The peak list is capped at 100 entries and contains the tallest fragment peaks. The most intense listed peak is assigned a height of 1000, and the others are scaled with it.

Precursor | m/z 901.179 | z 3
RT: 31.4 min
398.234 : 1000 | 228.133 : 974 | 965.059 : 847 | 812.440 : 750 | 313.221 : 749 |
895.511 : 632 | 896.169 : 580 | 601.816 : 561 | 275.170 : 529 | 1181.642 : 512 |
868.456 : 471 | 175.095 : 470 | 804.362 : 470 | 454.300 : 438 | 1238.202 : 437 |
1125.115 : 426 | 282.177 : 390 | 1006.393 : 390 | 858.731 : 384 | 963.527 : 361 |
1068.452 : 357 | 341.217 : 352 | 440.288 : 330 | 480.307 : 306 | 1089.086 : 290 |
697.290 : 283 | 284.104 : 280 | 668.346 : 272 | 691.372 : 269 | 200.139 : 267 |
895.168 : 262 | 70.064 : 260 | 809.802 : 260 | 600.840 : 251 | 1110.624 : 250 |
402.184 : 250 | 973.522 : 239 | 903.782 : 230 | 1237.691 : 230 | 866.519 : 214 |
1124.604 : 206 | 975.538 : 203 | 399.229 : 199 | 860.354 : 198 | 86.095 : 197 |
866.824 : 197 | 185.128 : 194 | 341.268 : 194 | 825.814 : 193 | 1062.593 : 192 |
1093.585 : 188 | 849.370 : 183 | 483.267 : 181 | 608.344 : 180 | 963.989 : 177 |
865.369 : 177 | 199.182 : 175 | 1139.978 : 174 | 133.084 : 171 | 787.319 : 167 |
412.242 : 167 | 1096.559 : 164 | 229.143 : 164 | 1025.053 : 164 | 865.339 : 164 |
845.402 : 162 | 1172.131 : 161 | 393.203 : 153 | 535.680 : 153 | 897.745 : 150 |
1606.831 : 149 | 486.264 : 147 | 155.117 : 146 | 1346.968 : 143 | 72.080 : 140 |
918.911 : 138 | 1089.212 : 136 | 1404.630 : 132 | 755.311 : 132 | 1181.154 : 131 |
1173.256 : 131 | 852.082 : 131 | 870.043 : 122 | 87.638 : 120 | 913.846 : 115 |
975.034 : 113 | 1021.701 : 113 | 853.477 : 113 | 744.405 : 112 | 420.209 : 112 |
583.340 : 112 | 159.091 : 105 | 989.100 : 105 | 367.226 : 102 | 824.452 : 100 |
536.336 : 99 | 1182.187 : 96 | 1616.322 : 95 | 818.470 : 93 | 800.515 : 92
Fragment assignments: [(72.080, "immonium V"), (86.095, "immonium L/I"), (200.139, "a2+"), (228.133, "b2+"), (275.170, "y3+"), (313.221, "a3+"), (341.217, "b3+"), (454.300, "b4+"), (483.267, "y5+"), (668.346, "y7+"), (691.372, "y13++"), (866.519, "b8+"), (868.456, "y9+"), (895.168, "prec-H2O+++"), (895.511, "prec-NH3+++"), (963.527, "y10-H2O+"), (965.059, "b17-H2O++"), (975.034, "y18++"), (975.538, "y18++ iso1"), (1062.593, "b10-NH3+"), (1089.086, "y20++"), (1096.559, "y11+"), (1124.604, "y21++"), (1125.115, "y21++ iso1"), (1172.131, "y22-H2O++"), (1181.154, "y22++"), (1237.691, "y23++"), (1238.202, "y23++ iso1")]
Assignment: NLLLAEVINVIKREDLLSNAAHAGK [near certain]
Chemical formula: C119H205N35O36 | Source protein: 4-aminobutyrate aminotransferase, mitochondrial (ABAT, A0A5F5PIM6) | Position in protein: 389-413 | Neutral mass: 2700.515 Da | Residues whose order the peaks leave open: N1-L2, E6-V7, N9-K12, R13-E14, D15-L16, L17-S18, N19-A20, A21-H22, A23-K25

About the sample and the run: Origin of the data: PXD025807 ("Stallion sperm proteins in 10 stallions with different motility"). The sample was taken from Equus caballus. Recorded for this sample: material: spermatozoa; method: reversed-phase UHPLC, positive ESI, Q-TOF, auto MS/MS, label-free. The peptides result from digestion with trypsin. Fragmentation mode: CID.